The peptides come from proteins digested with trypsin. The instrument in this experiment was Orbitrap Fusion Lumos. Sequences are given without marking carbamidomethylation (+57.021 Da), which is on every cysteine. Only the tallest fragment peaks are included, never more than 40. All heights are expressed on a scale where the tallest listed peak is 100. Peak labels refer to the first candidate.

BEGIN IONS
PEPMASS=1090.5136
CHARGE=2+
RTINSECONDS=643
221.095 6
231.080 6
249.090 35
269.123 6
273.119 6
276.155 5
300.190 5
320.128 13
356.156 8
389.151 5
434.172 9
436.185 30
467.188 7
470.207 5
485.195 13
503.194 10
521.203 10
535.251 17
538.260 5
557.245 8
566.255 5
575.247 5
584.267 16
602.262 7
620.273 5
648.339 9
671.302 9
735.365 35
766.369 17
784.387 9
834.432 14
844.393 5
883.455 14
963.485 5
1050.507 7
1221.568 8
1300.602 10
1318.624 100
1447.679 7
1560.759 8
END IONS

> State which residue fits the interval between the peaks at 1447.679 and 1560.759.
The gap is 113.080, which matches leucine or isoleucine (L/I), residue mass 113.084.

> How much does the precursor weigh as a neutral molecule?
(m/z − 1.00728) × 2 = 2179.013 Da.

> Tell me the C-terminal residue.
Lysine, symbol K.

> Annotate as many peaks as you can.
276.155 y2 | 436.185 y3 | 535.251 y4 | 648.339 y5 | 735.365 y6 | 834.432 y7 | 963.485 y8 | 1050.507 y9 | 1221.568 y11 | 1318.624 y12 | 1447.679 y13 | 1560.759 y14 | 249.090 b2 | 320.128 b3 | 434.172 b4 | 521.203 b5 | 620.273 b6 | 1300.602 y12-H2O | 231.080 b2-H2O | 503.194 b5-H2O | 602.262 b6-H2O | 844.393 b8-H2O | 221.095 a2 | 269.123 int. PGN | 273.119 int. ANS | 300.190 int. SVL | 356.156 int. PGNS | 389.151 int. VCE | 584.267 int. PGNSEV

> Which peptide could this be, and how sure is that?
M(ox)TANSVLEPGNSEVSLVCEK (confident, 99%)

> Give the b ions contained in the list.
b2, b3, b4, b5 and b6.

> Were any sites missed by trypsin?
None were missed.

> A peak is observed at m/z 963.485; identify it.
m/z 963.485 corresponds to y8, i.e. the last 8 residues (EVSLVCEK), charge 1+.

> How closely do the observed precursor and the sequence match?
m/z calculated: 1090.5141. Resulting error: -0.5 ppm.